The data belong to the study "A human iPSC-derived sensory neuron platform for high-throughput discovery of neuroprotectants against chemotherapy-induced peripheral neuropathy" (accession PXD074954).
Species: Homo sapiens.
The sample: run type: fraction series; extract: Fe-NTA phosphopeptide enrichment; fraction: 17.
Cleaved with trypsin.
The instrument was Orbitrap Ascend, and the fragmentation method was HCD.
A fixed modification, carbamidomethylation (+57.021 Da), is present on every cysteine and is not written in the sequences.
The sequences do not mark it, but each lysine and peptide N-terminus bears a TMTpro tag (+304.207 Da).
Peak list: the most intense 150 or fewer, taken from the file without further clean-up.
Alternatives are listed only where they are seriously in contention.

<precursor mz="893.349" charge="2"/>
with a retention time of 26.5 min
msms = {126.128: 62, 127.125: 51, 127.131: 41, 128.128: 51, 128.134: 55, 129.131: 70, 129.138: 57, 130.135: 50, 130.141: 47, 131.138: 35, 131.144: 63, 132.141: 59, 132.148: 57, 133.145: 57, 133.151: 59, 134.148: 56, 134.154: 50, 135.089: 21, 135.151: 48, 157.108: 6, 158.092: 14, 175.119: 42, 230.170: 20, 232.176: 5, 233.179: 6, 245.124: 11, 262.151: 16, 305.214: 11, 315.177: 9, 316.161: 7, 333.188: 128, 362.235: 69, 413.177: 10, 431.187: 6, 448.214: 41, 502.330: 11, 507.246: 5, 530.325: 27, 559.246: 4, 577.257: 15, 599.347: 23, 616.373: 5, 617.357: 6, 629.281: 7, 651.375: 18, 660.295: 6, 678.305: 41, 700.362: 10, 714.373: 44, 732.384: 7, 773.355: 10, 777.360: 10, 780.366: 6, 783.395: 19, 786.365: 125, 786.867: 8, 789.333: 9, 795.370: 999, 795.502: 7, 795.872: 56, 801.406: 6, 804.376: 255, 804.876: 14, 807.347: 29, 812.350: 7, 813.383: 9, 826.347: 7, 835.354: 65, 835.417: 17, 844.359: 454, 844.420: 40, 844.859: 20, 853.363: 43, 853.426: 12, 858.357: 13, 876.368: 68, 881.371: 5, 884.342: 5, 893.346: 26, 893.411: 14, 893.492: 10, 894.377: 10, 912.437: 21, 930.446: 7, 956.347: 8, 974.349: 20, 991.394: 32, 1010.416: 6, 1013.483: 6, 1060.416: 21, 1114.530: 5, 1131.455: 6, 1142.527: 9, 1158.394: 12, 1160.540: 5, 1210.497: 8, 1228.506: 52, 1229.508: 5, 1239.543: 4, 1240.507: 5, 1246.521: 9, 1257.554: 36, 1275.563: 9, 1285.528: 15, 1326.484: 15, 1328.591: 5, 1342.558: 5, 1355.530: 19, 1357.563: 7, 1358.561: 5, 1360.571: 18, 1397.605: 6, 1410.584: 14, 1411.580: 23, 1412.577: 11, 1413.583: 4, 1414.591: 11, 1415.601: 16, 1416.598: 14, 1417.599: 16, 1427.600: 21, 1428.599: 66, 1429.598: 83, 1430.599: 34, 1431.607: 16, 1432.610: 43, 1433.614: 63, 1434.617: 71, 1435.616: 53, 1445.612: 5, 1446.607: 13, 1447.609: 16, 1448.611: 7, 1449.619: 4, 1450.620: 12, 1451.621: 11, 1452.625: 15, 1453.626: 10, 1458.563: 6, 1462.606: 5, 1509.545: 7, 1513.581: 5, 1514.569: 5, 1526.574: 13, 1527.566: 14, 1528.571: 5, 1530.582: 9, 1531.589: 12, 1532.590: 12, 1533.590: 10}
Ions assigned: 844.359 -> precursor-H3PO4(2+); 333.188 -> y3; 129.131 -> reporter ion; 362.235 -> b1; 876.368 -> y8-H3PO4; 131.144 -> reporter ion; 126.128 -> reporter ion; 132.141 -> reporter ion; 133.151 -> reporter ion; 132.148 -> reporter ion; 133.145 -> reporter ion; 129.138 -> reporter ion; 134.148 -> reporter ion; 128.134 -> reporter ion; 128.128 -> reporter ion; 127.125 -> reporter ion; 134.154 -> reporter ion; 130.135 -> reporter ion; 135.151 -> reporter ion; 130.141 -> reporter ion; 714.373 -> b5-H3PO4; 175.119 -> y1; 678.305 -> y6; 448.214 -> y4; 127.131 -> reporter ion; 131.138 -> reporter ion; 991.394 -> y9-H3PO4; 807.347 -> y7; 530.325 -> b3; 893.346 -> precursor(2+); 599.347 -> b4-H3PO4; 974.349 -> y8; 844.859 -> precursor-H3PO4(2+) 13C; 1355.530 -> b10-H3PO4; 262.151 -> y2; 577.257 -> y5; 1326.484 -> y12-H3PO4; 158.092 -> y1-NH3; 1158.394 -> y10-H3PO4; 502.330 -> a3; 305.214 -> tag ion; 245.124 -> y2-NH3; 315.177 -> y3-H2O; 789.333 -> y7-H2O; 812.350 -> b5; 316.161 -> y3-NH3; 660.295 -> y6-H2O; 1010.416 -> b7-H3PO4; 431.187 -> y4-NH3; 157.108 -> y1-H2O; 884.342 -> precursor-H2O(2+); 881.371 -> b6-H3PO4; 1240.507 -> b9-H3PO4; 559.246 -> y5-H2O
ID: GPAS[Phospho]DS[Phospho]ETEDASR - 99%
Mods: phosphorylation on S4 and phosphorylation on S6; Elemental formula: C58[13C]7H107N17[15N]2O35P2; Backbone bonds with an ion: 10 of 12; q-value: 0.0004; Source protein: Protein IWS1 homolog (IWS1, Q96ST2); Taxon: Homo sapiens; Residues the ladder does not order: P2-A3, S4-D5